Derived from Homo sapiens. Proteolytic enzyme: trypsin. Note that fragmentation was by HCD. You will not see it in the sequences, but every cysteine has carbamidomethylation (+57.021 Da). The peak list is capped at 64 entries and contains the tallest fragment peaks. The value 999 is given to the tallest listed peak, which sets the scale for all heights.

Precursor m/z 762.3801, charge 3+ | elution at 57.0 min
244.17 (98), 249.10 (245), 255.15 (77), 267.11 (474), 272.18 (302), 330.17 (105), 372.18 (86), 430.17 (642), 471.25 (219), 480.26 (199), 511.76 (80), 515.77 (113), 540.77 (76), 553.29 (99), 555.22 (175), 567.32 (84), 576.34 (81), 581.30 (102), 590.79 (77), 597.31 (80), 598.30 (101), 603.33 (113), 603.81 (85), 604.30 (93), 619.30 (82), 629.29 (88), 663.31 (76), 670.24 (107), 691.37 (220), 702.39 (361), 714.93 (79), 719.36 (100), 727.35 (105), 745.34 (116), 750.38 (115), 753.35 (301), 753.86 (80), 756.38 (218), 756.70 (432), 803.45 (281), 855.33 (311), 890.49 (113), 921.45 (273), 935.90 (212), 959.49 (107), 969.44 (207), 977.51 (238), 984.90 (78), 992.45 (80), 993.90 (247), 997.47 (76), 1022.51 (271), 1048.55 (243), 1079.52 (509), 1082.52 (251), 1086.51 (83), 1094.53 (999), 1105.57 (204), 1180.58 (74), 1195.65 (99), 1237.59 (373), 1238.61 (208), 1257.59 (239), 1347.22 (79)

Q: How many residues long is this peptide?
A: Residue count: 22.

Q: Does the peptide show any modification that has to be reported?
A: Nope.

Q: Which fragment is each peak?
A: y5 = 576.34, y6 +D = 691.37, y8 +TE = 921.45, y9 +T = 1022.51, y9^2+ = 511.76, y10 +G = 1079.52, y11 +T = 1180.58, y11^2+ = 590.79, y12 +G = 1237.59, y12^2+ = 619.30, y21^3+ = 719.36, b5 = 603.33, b6 +V = 702.39, b7 +T = 803.45, b9 +SS = 977.51, b10 +A = 1048.55, b11 +G = 1105.57, b11^2+ = 553.29, b12^2+ +T = 603.81, b9-18 = 959.49, b9-18^2+ = 480.26, b10-18^2+ = 515.77, precursor-18^3+ = 756.38, precursor-17^3+ = 756.70

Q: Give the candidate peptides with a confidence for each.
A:
* ERFGIVTSSAGTGTTEDTEAKK (0.99)